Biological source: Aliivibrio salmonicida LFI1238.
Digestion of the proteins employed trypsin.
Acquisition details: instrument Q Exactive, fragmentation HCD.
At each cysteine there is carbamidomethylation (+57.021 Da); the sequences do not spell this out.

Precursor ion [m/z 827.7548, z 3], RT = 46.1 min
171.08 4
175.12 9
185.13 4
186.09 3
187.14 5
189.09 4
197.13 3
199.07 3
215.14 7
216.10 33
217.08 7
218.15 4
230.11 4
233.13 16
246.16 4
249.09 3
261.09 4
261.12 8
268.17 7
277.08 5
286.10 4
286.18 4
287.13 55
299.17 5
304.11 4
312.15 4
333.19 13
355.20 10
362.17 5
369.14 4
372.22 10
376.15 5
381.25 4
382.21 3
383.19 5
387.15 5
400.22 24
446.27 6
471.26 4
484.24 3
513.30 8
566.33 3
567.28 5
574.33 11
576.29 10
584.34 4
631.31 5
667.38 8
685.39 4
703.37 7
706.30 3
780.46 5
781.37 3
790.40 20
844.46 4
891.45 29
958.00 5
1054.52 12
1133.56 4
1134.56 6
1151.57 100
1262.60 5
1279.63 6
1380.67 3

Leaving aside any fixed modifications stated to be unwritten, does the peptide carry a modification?
Modifications to report: none.

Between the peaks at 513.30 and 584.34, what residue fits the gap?
The two peaks differ by 71.04; this matches alanine (A), residue mass 71.04.

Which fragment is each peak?
ion	m/z
y1 +R	175.12
y2 +A	246.16
y3 +S	333.19
y4 +I	446.27
y5 +Q	574.33
y6 +E	703.37
y7 +S	790.40
y8 +T	891.45
y9 +Y	1054.52
y10 +P	1151.57
y10++	576.29
y11 +Q	1279.63
y12 +T	1380.67
b2 +TN	216.10
b3 +A	287.13
b4 +I	400.22
b5 +I	513.30
b6 +A	584.34
b7 +T	685.39
y10-H2O++	567.28
y11-NH3	1262.60
y11-H2O++	631.31
b2-NH3	199.07
b4-H2O	382.21
b4-NH3	383.19
b6-H2O	566.33
b7-H2O	667.38
b8-H2O	780.46
a4	372.22
internal ST-H2O	171.08
internal AI	185.13
internal NA	186.09
internal TI-CO	187.14
internal ST	189.09
internal TI-H2O	197.13
internal TI	215.14
internal TD	217.08
internal TQ	230.11
internal PY-CO	233.13
internal PY	261.12
internal IAT-H2O	268.17
internal TDS-H2O	286.10
internal IAT	286.18
internal NAI	299.17
internal TDS	304.11
internal PYT	362.17
internal PYTSEQ	706.30

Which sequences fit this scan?
  TNAIIATITDSTQPYTSEQISAR (confidence 99%)

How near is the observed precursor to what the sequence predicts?
theoretical_mz=827.7538; error=+1.3 ppm.

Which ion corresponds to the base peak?
What appears at m/z 1151.57 is y10, namely the last 10 residues (PYTSEQISAR), charge 1+.